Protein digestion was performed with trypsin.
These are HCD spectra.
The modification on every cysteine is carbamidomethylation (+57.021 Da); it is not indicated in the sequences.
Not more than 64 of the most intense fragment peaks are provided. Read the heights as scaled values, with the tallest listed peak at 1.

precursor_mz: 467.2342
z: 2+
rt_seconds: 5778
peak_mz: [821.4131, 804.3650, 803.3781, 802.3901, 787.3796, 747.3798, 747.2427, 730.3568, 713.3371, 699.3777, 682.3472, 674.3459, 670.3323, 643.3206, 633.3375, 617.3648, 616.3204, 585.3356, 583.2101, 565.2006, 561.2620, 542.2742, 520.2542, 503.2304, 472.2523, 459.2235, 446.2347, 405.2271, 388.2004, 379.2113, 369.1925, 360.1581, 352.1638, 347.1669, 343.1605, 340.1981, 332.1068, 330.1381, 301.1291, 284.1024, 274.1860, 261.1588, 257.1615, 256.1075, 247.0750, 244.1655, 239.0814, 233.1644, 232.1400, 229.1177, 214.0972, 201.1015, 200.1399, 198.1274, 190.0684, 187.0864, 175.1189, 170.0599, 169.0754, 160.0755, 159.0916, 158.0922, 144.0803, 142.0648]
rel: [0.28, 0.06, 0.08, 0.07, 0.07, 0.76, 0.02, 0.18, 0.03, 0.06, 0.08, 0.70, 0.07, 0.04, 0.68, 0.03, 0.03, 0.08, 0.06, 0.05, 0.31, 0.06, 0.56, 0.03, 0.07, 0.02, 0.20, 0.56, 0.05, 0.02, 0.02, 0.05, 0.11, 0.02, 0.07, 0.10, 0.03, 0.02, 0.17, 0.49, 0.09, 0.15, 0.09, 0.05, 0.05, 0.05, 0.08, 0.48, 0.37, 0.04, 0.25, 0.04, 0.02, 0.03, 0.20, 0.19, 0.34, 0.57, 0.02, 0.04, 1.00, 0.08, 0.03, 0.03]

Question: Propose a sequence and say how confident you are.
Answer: WNIDMVR
Conf.: 99%

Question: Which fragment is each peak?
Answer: y1-NH3 158.0922, imm W 159.0916, y1 175.1189, int(ID) 229.1177, int(DM) 247.0750, y2-NH3 257.1615, y2 274.1860, b2-NH3 284.1024, b2 301.1291, int(NID) 343.1605, int(IDM) 360.1581, y3-NH3 388.2004, y3 405.2271, int(IDMV) 459.2235, y4-NH3 503.2304, y4 520.2542, y5 633.3375, y6-NH3 730.3568, y6 747.3798
Looks chimeric with: IFLDVDGR [z=2] - y2 232.1400, b2 261.1588, y3 347.1669, y4 446.2347, y5 561.2620, y6 674.3459, y7 821.4131